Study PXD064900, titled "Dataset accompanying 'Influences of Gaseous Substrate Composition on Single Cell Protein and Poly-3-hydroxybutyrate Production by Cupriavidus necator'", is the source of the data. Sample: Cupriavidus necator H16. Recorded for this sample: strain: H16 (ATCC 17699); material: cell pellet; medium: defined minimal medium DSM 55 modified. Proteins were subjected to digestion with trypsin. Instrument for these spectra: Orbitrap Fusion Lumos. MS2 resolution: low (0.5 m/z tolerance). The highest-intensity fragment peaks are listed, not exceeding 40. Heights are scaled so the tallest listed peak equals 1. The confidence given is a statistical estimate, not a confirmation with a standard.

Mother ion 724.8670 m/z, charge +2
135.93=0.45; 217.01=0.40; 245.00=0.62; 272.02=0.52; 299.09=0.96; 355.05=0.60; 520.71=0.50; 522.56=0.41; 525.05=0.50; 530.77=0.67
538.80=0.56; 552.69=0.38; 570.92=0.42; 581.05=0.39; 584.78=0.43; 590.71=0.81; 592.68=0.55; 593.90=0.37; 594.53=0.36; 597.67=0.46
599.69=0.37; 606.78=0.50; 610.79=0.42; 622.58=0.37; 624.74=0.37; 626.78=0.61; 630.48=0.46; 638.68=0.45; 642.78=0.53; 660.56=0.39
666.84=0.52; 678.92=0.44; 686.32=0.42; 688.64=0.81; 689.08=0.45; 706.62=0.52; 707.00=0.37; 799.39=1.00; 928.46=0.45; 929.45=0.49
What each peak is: 272.02 is y2, 686.32 is y6, 799.39 is y7, 928.46 is y8, 245.00 is b2, 217.01 is a2, 135.93 is immonium Y
Match: DEYIELDSIVPR
P(correct): 99%
Elemental formula: C64H101N15O23
Monoisotopic mass: 1447.7195 Da
Error: -0.0 ppm
Backbone bonds with an ion: 5 of 11
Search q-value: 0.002
Organism: Cupriavidus necator